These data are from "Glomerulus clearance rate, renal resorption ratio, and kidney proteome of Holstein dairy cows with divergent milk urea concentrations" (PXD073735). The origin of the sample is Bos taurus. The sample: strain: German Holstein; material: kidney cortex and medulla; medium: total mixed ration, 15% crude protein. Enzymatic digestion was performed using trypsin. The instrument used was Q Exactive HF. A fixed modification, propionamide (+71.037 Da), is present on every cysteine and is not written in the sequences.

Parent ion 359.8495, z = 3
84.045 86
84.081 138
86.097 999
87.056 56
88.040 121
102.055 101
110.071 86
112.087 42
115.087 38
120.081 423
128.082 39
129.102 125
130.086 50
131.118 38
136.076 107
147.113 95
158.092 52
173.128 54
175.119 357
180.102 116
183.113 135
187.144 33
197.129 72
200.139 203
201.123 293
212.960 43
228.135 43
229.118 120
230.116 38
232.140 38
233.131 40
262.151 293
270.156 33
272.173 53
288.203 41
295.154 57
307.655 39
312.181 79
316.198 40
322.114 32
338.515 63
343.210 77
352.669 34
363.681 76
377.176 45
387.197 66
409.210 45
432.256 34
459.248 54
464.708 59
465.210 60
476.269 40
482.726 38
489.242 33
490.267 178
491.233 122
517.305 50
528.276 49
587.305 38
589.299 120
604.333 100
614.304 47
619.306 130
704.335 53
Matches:
- LM[Oxidation]LDGDRNK - 0.99
Theoretical neutral mass: 1076.5284 Da
Precursor error: -1.6 ppm
Protein's organism: Bos taurus
Observed mass: 1076.527 Da
Labelled peaks: Imm-K-NH3 (84.081), Imm-L/I (86.097), Imm-N (87.056), Imm-D (88.040), Imm-R-NH3 (112.087), y1-H2O+ (129.102), y1-NH3+ (130.086), y1+ (147.113), b2-CH4SO+ (197.129), a2+ (233.131), y5++ (295.154), prec-CH4SO+++ (338.515), y6++ (352.669), y7++ (409.210), y8++ (482.726), b4+ (489.242), y5+ (589.299), y6+ (704.335)